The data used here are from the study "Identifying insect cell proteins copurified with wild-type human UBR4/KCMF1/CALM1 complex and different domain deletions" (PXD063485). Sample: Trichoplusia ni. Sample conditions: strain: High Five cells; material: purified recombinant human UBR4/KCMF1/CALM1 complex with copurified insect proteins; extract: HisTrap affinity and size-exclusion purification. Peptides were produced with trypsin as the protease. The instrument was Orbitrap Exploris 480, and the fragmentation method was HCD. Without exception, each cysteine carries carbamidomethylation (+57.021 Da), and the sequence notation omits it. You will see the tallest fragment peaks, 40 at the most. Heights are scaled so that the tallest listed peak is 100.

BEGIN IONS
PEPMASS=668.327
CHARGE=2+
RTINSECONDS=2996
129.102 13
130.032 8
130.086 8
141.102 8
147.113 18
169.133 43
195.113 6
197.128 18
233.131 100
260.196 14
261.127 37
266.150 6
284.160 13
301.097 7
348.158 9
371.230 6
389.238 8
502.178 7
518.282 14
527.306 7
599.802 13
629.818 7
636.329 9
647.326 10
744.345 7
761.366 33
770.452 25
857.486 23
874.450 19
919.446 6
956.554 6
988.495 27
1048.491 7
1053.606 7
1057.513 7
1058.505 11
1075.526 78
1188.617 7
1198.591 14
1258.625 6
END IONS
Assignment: M[Oxidation]LSNINEEELK
Match confidence: 99%
Competing matches: none found
Bond coverage: 10 of 10 | Species: Trichoplusia ni | Precursor neutral mass: 1334.639 Da | Residues whose order the peaks leave open: none
Peak labels:
mz,ion
129.102,y1-H2O
130.086,y1-NH3
147.113,y1
197.128,b2-CH4SO
233.131,a2
260.196,y2
261.127,b2
284.160,b3-CH4SO
348.158,b3
371.230,y3-H2O
389.238,y3
502.178,int. NEEE
518.282,y4
636.329,precursor-CH4SO 2+
647.326,y5
744.345,y6-NH3
761.366,y6
874.450,y7
988.495,y8
1057.513,y9-H2O
1058.505,y9-NH3
1075.526,y9
1188.617,y10